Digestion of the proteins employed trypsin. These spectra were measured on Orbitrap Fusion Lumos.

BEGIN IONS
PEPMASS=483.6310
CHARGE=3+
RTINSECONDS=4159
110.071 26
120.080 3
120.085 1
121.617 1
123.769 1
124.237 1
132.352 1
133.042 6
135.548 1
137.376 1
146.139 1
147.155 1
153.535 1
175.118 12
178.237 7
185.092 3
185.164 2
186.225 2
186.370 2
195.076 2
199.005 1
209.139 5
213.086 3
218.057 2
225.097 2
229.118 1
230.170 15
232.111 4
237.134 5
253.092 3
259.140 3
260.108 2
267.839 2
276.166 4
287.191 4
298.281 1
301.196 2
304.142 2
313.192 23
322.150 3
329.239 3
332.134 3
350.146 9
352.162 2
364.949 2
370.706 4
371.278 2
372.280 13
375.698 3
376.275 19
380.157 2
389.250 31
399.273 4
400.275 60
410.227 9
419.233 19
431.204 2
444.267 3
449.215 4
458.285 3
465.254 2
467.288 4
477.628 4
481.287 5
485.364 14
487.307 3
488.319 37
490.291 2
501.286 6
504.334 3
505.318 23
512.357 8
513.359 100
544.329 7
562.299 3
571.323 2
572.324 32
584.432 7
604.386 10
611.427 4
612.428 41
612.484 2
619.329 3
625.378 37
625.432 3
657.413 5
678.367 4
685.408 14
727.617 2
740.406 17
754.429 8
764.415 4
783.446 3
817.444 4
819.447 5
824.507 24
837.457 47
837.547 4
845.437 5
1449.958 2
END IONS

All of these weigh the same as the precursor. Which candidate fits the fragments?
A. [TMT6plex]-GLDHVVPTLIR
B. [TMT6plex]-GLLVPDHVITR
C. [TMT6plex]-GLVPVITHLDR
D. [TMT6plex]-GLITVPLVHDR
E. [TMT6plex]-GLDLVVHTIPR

Best fit: B
Compare the matched b and y ions: 4 for A, 16 for B, 4 for C, 4 for D and 3 for E.

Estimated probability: 99%
Fragment annotation:
y1 175.12
y2 276.17
y3 389.25
y4 488.32
y5 625.38
y5++ 313.19
y6 740.41
y6++ 370.71
y7 837.46
y7++ 419.23
b1 287.19
b2 400.28
b3 513.36
b4 612.43
b6 824.51
b7++ 481.29
y2-NH3 259.14
y7-H2O 819.45
y7-H2O++ 410.23
a2 372.28
a3 485.36
a4 584.43
precursor-H2O+++ 477.63
int(PD-CO) 185.09
int(HV-CO) 209.14
int(PD) 213.09
int(DH-CO) 225.10
int(HV) 237.13
int(DH) 253.09
int(PDH) 350.15
int(DHV) 352.16
int(VPDH) 449.22
int(PDHVI) 562.30
immonium H 110.07
intact tag 230.17